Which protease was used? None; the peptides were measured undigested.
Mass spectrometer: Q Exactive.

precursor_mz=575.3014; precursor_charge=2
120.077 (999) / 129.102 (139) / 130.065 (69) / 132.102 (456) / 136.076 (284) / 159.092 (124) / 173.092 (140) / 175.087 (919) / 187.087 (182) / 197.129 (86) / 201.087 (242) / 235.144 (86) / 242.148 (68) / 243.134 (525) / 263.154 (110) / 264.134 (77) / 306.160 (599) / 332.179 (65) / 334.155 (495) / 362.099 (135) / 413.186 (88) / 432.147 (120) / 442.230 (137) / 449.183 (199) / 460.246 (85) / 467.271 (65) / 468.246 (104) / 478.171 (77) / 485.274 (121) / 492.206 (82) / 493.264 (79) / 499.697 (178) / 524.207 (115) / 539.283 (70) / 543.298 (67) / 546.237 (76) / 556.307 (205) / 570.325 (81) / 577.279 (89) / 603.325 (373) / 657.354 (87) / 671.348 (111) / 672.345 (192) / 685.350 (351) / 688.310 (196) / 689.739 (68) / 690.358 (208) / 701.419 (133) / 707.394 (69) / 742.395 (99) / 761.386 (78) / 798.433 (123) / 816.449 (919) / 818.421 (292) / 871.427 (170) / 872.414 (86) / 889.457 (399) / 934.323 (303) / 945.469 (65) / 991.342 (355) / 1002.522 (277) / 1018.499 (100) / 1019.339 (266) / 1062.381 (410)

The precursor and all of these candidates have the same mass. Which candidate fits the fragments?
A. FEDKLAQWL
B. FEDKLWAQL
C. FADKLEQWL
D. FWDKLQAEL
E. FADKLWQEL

D, FWDKLQAEL. Matching the b and y ions to the spectrum gives 3 for A, 3 for B, 4 for C, 12 for D and 6 for E.

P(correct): 99%
Matched peaks: {"y1": 132.102, "immonium W": 159.092, "internal-AE-CO": 173.092, "internal-AE": 201.087, "internal-LQ": 242.148, "y2-H2O": 243.134, "a2": 306.160, "y3": 332.179, "b2": 334.155, "y4-H2O": 442.230, "b3": 449.183, "internal-DKLQ": 485.274, "b4": 577.279, "b5-H2O": 672.345, "b5": 690.358, "y6": 701.419, "y7-H2O": 798.433, "y7": 816.449, "b6": 818.421, "b7": 889.457, "y8": 1002.522, "b8": 1018.499}